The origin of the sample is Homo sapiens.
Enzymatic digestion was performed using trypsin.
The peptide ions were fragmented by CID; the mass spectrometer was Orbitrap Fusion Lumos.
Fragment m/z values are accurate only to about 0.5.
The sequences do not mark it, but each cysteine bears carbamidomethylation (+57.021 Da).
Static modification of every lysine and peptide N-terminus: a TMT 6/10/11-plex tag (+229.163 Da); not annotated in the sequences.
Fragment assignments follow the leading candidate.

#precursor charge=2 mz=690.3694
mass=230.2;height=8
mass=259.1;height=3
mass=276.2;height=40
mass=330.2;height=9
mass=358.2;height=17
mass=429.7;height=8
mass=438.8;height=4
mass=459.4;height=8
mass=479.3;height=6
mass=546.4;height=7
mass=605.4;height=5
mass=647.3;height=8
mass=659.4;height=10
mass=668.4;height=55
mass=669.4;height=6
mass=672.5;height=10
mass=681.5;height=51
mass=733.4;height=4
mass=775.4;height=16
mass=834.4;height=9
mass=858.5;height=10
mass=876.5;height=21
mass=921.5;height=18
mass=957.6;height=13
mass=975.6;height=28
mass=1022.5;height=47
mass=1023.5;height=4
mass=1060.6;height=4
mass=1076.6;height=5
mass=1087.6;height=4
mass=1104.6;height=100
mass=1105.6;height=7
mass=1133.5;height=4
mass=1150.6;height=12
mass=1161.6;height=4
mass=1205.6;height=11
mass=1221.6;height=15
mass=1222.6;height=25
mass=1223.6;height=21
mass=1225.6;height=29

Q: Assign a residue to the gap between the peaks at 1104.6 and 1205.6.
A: A difference of 101.0 is observed; it matches threonine (T), residue mass 101.0.

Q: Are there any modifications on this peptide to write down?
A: No.

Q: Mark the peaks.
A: 276.2 -> y2, 605.4 -> y5, 733.4 -> y6, 834.4 -> y7, 921.5 -> y8, 1022.5 -> y9, 358.2 -> b1, 459.4 -> b2, 546.4 -> b3, 647.3 -> b4, 775.4 -> b5, 876.5 -> b6, 975.6 -> b7, 1104.6 -> b8, 1205.6 -> b9, 259.1 -> y2-NH3, 858.5 -> b6-H2O, 957.6 -> b7-H2O, 1087.6 -> b8-NH3, 330.2 -> a1, 1076.6 -> a8, 681.5 -> prec-H2O++, 1023.5 -> y9 M+1, 1105.6 -> b8 M+1

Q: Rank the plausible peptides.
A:
  QTSTQTVETR | confident

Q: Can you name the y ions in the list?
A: y2, y5, y6, y7, y8 and y9.